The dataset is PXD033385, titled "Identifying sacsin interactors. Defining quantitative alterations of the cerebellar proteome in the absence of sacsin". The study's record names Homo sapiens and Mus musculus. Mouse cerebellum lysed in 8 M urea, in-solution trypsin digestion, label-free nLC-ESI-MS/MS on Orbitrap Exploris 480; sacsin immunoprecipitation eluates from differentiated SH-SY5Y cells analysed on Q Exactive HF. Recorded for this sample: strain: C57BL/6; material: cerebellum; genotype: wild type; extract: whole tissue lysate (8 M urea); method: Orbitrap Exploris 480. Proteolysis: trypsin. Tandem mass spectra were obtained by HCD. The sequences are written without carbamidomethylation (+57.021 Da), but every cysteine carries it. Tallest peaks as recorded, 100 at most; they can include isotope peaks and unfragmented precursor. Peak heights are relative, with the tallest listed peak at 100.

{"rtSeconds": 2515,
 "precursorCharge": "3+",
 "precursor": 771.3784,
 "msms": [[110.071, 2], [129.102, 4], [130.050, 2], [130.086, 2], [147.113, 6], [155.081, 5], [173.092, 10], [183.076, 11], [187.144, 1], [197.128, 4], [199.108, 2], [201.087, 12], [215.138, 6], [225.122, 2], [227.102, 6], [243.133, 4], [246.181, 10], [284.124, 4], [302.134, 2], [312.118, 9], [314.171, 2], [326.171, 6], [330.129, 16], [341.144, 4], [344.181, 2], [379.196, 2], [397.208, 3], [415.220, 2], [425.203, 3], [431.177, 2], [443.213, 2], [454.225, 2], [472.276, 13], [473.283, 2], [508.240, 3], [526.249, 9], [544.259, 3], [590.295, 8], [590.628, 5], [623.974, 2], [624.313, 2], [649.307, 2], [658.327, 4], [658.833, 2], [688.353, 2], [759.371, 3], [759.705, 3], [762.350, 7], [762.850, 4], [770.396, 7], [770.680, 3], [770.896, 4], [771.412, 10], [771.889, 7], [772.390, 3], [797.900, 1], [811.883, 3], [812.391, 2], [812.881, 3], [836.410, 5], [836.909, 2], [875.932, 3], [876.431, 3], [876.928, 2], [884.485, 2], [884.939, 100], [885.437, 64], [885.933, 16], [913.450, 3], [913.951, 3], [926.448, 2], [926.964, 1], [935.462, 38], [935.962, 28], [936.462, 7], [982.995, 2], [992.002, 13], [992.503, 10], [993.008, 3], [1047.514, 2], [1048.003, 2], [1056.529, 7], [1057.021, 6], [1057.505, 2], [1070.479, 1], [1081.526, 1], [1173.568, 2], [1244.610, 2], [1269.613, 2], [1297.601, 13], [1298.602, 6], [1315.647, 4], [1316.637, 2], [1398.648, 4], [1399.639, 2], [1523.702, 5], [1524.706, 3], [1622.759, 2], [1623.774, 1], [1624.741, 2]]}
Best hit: EAELTPENIAAAREESEPEVK (confidence 99%)
PTMs: none | Calculated monoisotopic mass: 2311.1179 Da | Intensity explained: 75% | Bond coverage: 12 of 20 | From protein: Microtubule-associated protein 1A (Map1a, Q9QYR6) | Neutral mass: 2311.113 Da
Ions assigned: 147.113 is y1 | 246.181 is y2 | 472.276 is y4 | 688.353 is y6 | 1173.568 is y10 | 1244.610 is y11 | 1315.647 is y12 | 658.327 is y12++ | 836.410 is y15++ | 884.939 is y16++ | 935.462 is y17++ | 992.002 is y18++ | 1056.529 is y19++ | 201.087 is b2 | 330.129 is b3 | 443.213 is b4 | 544.259 is b5 | 129.102 is y1-H2O | 130.086 is y1-NH3 | 875.932 is y16-H2O++ | 926.448 is y17-H2O++ | 982.995 is y18-H2O++ | 1047.514 is y19-H2O++ | 183.076 is b2-H2O | 312.118 is b3-H2O | 425.203 is b4-H2O | 526.249 is b5-H2O | 173.092 is a2 | 302.134 is a3 | 415.220 is a4 | 187.144 is internal LT-CO | 197.128 is internal LT-H2O | 199.108 is internal TP | 215.138 is internal LT | 225.122 is internal EL-H2O | 227.102 is internal PE | 243.133 is internal EL | 314.171 is internal AEL | 326.171 is internal PEV | 341.144 is internal PEN | 344.181 is internal ELT | 454.225 is internal PENI | 473.283 is y4 isotope | 658.833 is y12++ isotope | 836.909 is y15++ isotope | 876.431 is y16-H2O++ isotope | 876.928 is y16-H2O++ 2nd isotope | 885.437 is y16++ isotope | 885.933 is y16++ 2nd isotope | 935.962 is y17++ isotope | 936.462 is y17++ 2nd isotope | 992.503 is y18++ isotope | 993.008 is y18++ 2nd isotope | 1057.021 is y19++ isotope